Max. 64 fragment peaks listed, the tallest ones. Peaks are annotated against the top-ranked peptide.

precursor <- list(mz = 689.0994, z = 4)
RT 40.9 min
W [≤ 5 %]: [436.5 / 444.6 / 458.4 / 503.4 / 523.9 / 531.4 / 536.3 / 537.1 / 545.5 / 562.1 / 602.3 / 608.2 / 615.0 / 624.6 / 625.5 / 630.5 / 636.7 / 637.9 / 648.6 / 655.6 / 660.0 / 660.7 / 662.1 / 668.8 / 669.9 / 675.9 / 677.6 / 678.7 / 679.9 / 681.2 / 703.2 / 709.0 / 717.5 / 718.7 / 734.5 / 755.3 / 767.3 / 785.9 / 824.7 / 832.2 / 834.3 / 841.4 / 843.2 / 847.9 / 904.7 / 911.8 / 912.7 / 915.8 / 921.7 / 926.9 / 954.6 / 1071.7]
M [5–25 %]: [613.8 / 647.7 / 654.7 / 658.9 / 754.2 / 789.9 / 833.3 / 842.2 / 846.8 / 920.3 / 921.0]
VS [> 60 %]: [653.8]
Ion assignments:
mz,ion
630.5,y6
662.1,y12++
718.7,y13++ +L
754.2,y14++ +A
920.3,y17++ +C(pam)SA
915.8,b8
842.2,b15++
653.8,y12-NH3++
833.3,y16++ or b15-H2O++
Candidates:
1. SKDKEDLVC(pam)SAALHNPQESPATLTK - probable
Chemical formula: C116H193N33O42S
Error: -0.6 ppm
Bonds covered: 6 of 24
Source protein: Reticulon-4 (Rtn4, Q99P72)
Position in protein: 311-335
Neutral mass: 2752.368 Da
Order not shown by the fragments: S1-V8, C9-A11, H14-N15, P16-S19, P20-K25

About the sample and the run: The sample is from Mus musculus. The enzyme used for digestion was trypsin. Instrument: LTQ Orbitrap, CID. The fragment scans are low resolution (about ±0.5 m/z).